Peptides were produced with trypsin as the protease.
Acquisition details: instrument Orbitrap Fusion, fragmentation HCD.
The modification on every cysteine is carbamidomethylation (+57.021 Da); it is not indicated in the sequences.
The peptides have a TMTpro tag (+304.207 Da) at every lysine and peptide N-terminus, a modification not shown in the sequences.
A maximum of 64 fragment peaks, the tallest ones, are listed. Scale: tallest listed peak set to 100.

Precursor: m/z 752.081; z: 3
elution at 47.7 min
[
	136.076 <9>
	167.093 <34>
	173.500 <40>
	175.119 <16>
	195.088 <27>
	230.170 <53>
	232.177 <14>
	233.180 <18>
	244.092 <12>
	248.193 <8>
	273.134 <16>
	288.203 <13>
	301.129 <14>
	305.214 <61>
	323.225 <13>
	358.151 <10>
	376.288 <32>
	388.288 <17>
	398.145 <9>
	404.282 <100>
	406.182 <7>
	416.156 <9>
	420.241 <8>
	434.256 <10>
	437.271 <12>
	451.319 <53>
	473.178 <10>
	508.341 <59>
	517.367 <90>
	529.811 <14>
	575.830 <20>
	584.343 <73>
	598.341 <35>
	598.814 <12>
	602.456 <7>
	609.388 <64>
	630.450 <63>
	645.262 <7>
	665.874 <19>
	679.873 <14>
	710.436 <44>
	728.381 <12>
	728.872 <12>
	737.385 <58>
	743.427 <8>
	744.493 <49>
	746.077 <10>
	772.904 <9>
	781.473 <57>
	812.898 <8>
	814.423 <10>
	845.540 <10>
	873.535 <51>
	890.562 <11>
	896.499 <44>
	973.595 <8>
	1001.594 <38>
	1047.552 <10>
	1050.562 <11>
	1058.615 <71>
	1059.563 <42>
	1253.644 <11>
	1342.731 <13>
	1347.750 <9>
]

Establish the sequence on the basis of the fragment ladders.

The precursor at m/z 752.081, charge 3+, has a neutral mass of 2253.221 Da.

The y series is read from the C-terminus and starts from water plus a proton (19.018):
y1 451.319: +432.301 = K(+304.21)
y2 508.341: +57.022 = G
y3 609.388: +101.047 = T
y4 710.436: +101.048 = T
y5 781.473: +71.037 = A
y6 896.499: +115.026 = D
y7 1059.563: +163.064 = Y
y9 1253.644: +194.081 = a gap consistent with G + H
What is left from the last y ion to MH+: 1000.58 = an unassigned stretch

The b-ion series, read from the N-terminus, with a start of 1.007 (one proton):
b1 404.282: +403.275 = V with the terminal +304.21
b2 517.367: +113.085 = L/I
b3 630.450: +113.083 = L/I
b4 744.493: +114.043 = N
b5 873.535: +129.042 = E
b6 1001.594: +128.059 = Q
b7 1058.615: +57.021 = G

Between the cleavages of b 1058.615 and y 1059.563, by the precursor mass: 137.06 = H

matched_peptide = VLLNEQGHYDATTGK; calculated_mass = 2253.225 Da. Caveat: nothing in these steps tells L from I.

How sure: high, 99%
What each peak is: imm(Y) (136.076) | int. GH-CO (167.093) | int. GH (195.088) | int. NE (244.092) | int. HY-CO (273.134) | int. HY (301.129) | whole tag (305.214) | int. GHY (358.151) | a(1) (376.288) | b(1) (404.282) | int. HYD (416.156) | y(1) (451.319) | int. GHYD (473.178) | y(2) (508.341) | b(2) (517.367) | b(8)++ (598.341) | y(8)++ (598.814) | a(3) (602.456) | y(3) (609.388) | b(3) (630.450) | b(9)++ (679.873) | y(4) (710.436) | b(10)-H2O++ (728.381) | b(10)-NH3++ (728.872) | b(10)++ (737.385) | b(4) (744.493) | prec-H2O+++ (746.077) | b(11)++ (772.904) | y(5) (781.473) | y(12)++ (812.898) | b(12)-H2O++ (814.423) | a(5) (845.540) | b(5) (873.535) | y(6) (896.499) | a(6) (973.595) | b(6) (1001.594) | b(7) (1058.615) | y(7) (1059.563) | y(9) (1253.644)